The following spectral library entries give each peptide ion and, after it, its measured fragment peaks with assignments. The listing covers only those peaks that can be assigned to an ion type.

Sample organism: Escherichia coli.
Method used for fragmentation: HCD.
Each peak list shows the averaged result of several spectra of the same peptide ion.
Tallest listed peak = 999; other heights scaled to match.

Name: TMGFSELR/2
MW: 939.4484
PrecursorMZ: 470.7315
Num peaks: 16
74.061 152 a1
84.045 153 immonium E-H2O
86.097 999 immonium L/I
102.055 108 immonium E
104.053 162 immonium M
112.087 27 immonium R-NH3
120.081 213 immonium F
175.119 200 y1
205.101 520 a2
233.096 103 b2
271.177 33 y2-NH3
288.203 121 y2
290.117 44 b3
504.278 87 y4
651.347 46 y5
708.368 414 y6
Confidence: high, 99%